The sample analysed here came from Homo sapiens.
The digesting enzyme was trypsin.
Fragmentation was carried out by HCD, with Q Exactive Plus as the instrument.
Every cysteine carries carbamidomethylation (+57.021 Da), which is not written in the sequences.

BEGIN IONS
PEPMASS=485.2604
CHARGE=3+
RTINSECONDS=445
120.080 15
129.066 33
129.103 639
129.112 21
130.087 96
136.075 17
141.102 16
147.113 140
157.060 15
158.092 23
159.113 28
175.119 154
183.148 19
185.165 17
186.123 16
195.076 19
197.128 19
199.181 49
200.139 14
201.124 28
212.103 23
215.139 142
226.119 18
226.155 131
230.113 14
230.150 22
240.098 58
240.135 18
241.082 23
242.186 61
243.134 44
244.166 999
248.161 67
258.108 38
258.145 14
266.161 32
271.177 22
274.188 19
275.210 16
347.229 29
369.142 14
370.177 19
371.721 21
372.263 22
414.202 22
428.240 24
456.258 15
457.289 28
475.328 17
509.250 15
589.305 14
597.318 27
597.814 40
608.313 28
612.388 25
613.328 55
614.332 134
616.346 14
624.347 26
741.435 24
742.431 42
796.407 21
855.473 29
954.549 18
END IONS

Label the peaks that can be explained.
147.113 [y1 +K] | 248.161 [y2 +T] | 347.229 [y3 +V] | 475.328 [y4 +K] | 612.388 [y5 +H] | 741.435 [y6 +E] | 855.473 [y7 +N] | 428.240 [y7(2+)] | 954.549 [y8 +V] | 243.134 [b2 +LE] | 129.103 [y1-H2O] | 130.087 [y1-NH3] | 230.150 [y2-H2O] | 597.318 [y10-H2O(2+)] | 597.814 [y10-NH3(2+)] | 215.139 [a2]

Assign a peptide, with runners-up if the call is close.
LEQEVNEHKVTK, very strong

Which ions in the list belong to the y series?
y1, y2, y3, y4, y5, y6, y7 and y8.

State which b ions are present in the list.
b2.

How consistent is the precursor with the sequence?
The expected m/z is 485.2597, making the error +1.5 ppm.